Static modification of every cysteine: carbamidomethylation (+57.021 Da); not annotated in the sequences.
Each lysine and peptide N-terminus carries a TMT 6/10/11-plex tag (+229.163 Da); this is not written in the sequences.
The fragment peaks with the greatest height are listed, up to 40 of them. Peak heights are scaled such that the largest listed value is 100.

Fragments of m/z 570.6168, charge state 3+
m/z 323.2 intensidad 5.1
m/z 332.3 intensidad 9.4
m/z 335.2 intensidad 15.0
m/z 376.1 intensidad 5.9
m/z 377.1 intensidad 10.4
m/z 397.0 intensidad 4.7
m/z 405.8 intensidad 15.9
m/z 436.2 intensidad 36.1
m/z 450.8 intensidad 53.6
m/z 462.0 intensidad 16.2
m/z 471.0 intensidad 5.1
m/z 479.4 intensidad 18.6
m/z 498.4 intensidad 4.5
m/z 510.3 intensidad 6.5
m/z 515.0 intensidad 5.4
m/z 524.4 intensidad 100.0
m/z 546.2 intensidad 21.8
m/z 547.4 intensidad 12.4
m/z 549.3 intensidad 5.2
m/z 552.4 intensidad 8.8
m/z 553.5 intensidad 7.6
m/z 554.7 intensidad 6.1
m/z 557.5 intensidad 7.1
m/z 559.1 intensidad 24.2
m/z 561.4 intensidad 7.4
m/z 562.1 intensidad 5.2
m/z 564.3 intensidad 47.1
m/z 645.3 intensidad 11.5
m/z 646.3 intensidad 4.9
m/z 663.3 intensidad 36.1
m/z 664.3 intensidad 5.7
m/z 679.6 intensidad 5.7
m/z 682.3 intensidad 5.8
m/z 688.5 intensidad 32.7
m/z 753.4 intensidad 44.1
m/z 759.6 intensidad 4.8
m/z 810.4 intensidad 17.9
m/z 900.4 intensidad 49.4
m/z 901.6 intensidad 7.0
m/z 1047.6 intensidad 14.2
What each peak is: y2 (335.2), y3 (436.2), y4 (564.3), y5 (663.3), y5²⁺ (332.3), y6 (810.4), y6²⁺ (405.8), y7²⁺ (479.4), b4 (682.3), b5 (753.4), b6 (900.4), b6²⁺ (450.8), b7 (1047.6), b7²⁺ (524.4), b10²⁺ (688.5), y4-H2O (546.2), y5-H2O (645.3), b10-H2O²⁺ (679.6), b11-H2O²⁺ (759.6)
First choice: MSAYAFFVQTCR [99%]
Modified residues: only the fixed ones | Chemical formula: C74[13C]4H117N18[15N]O20S2 | Error: +1.0 ppm | Explained intensity: 77% | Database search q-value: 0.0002 | Source protein: High mobility group protein B3 (HMGB3, O15347) | Location: 13-24 | Species: Homo sapiens

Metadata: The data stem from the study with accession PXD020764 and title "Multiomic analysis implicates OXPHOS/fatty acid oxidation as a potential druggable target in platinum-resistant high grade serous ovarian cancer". Derived from Homo sapiens. Experimental condition: material: cells; health: high grade serous ovarian cancer; extract: acetyl-lysine peptide enrichment (acetylome); multiplexed conditions: cell line pairs (platinum-sensitive and resistant), carboplatin 8 h, 24 h or vehicle, plus bridge channel. The protein sample was treated with trypsin for digestion. Run on Orbitrap Fusion, fragmented with CID. The fragment scans are low resolution (about ±0.5 m/z).